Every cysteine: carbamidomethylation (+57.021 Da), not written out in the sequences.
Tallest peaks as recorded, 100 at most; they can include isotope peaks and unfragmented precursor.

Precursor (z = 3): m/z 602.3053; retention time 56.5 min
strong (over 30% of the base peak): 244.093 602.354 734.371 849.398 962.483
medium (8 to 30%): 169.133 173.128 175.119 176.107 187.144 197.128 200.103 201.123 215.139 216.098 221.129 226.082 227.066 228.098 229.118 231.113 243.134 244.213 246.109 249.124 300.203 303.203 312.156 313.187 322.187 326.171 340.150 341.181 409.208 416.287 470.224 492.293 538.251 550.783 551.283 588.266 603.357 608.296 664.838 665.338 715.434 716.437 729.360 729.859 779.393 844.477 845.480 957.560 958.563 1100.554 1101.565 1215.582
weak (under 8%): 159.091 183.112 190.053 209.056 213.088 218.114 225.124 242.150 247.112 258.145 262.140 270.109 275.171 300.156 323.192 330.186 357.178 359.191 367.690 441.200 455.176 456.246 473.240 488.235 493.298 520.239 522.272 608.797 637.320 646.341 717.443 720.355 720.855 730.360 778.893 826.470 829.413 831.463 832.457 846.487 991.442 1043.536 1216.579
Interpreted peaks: 275.17 = y2, 646.34 = y5, 831.46 = y7, 1043.54 = y9, 522.27 = y9(2+), 1100.55 = y10, 550.78 = y10(2+), 1215.58 = y11, 608.30 = y11(2+), 664.84 = y12(2+), 729.36 = y13(2+), 778.89 = y14(2+), 829.41 = y15(2+), 249.12 = b2, 258.15 = y2-17, 720.36 = y13-18(2+), 231.11 = b2-18, 221.13 = a2, 551.28 = y10(2+) M+1, 608.80 = y11(2+) M+1, 665.34 = y12(2+) M+1, 720.86 = y13-18(2+) M+1, 729.86 = y13(2+) M+1, 730.36 = y13(2+) M+2, 779.39 = y14(2+) M+1, 1101.57 = y10 M+1, 1216.58 = y11 M+1
Leading candidate: FTVELDGPN(+0.98)GKLEEQK (confidence 99%)
PTMs: deamidation on N9
Chemical formula: C79H125N19O29
Monoisotopic mass: 1803.8891 Da
Protein match: Filamin 2, putative (EHI_104630, C4LZ72)
Position in protein: 797-812
Species: Entamoeba histolytica

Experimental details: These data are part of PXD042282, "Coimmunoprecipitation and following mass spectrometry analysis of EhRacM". Sample organism: Entamoeba histolytica HM-1:IMSS. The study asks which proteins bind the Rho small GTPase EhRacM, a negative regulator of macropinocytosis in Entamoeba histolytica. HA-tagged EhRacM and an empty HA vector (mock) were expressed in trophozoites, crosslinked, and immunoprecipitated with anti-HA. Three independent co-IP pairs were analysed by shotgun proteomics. The peptides come from proteins digested with trypsin. These spectra were measured on Orbitrap Fusion Lumos.